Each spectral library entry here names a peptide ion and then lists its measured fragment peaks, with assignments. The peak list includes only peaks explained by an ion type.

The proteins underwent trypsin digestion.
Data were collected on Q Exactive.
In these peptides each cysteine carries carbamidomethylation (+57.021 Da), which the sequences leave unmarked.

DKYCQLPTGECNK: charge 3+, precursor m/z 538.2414
{129.102, 25} y1-H2O
{133.043, 10} immonium C(cam)
{136.076, 19} immonium Y
{171.112, 12} int. PT-CO
{199.107, 9} int. PT
{226.118, 18} b2-H2O
{244.129, 14} b2
{261.156, 8} y2
{289.096, 7} int. CQ
{324.102, 12} int. YC
{348.145, 4} b5^2
{403.177, 32} y7^2
{407.193, 8} b3
{421.184, 18} y3
{452.159, 10} int. YCQ
{532.233, 11} prec-H2O^3
{567.227, 12} b4
{607.243, 35} y5
{678.254, 19} b5-NH3
{695.281, 37} b5
{708.297, 28} y6
{787.339, 32} y7-H2O
{791.342, 7} b6-NH3
{805.350, 100} y7
{808.360, 18} b6
Assignment confidence: 99%

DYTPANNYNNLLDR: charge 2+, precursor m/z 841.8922
{136.076, 10} immonium Y
{141.102, 21} int. PA-CO
{169.097, 21} int. PA
{175.119, 38} y1
{251.103, 89} a2
{279.098, 69} b2
{283.140, 22} int. PAN
{290.146, 24} y2
{380.146, 29} b3
{397.182, 7} int. PANN
{403.229, 25} y3
{516.313, 9} y4
{560.245, 6} int. PANNY
{643.810, 24} y11-NH3^2
{652.320, 91} y11^2
{702.851, 23} y12^2
{703.346, 25} y12^2 isotope
{744.398, 30} y6
{907.462, 36} y7
{1021.511, 30} y8
{1135.546, 34} y9
{1206.575, 39} y10
{1303.644, 100} y11
Assignment confidence: 99%